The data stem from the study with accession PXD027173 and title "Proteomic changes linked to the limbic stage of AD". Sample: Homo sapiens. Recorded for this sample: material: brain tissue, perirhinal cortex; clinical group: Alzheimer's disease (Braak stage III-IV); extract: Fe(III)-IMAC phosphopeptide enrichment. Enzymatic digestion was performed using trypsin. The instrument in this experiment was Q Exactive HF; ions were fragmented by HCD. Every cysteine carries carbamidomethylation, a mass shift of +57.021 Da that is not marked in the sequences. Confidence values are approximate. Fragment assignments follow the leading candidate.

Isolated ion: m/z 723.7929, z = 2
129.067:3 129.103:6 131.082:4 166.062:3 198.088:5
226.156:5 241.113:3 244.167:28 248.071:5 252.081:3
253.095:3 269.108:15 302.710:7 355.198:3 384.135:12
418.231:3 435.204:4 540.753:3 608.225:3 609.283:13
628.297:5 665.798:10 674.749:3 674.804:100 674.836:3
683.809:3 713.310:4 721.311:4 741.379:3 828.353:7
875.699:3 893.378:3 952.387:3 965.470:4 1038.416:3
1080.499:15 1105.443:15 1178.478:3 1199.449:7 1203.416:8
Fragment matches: 129.103 = y1-H2O; 226.156 = y2-H2O; 241.113 = a2; 244.167 = y2; 253.095 = int HD; 269.108 = b2; 355.198 = y3-H2O; 384.135 = b3; 540.753 = y10-H3PO4 2+; 608.225 = b5; 609.283 = y11-H3PO4 2+; 628.297 = y6-H3PO4; 674.804 = p-H3PO4 2+; 721.311 = b6; 741.379 = y7-H3PO4; 965.470 = y9-H3PO4; 1080.499 = y10-H3PO4; 1105.443 = b10-H3PO4; 1178.478 = y10; 1203.416 = b10
Interpretation: MHDSHLGS[Phospho]EEPK (confidence 99%)
Molecular formula: C56H88N17O24PS
Explained intensity: 75%
Bonds covered: 5 of 11
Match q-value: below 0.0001
Protein match: Excitatory amino acid transporter 2 (SLC1A2, P43004)
Protein's organism: Homo sapiens